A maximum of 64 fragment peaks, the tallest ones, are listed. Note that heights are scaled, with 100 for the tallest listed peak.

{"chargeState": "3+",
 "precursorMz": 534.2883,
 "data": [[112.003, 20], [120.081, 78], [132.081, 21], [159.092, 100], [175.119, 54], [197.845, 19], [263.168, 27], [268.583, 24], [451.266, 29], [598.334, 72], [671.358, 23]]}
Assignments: 175.12 -> y_1 +R, 451.27 -> y_3 +LY, 598.33 -> y_4 +F, 120.08 -> Imm-F, 159.09 -> Imm-W
Peptide call: INIFDLTWFLYR
Certainty: highly likely, 90%
Alternatives: nothing close
Chemical formula: C80H113N17O18
Theoretical neutral mass: 1599.8449 Da
Precursor error: -1.2 ppm
Protein match: Uncharacterized protein YydD (yydD, Q45598)
Position in protein: 490-501

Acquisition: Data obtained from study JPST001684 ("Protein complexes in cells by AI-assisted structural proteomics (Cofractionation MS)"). The biological source of the sample is Bacillus subtilis subsp. subtilis str. 168. Experimental condition: strain: 168. Digest: trypsin. The instrument in this experiment was Q Exactive.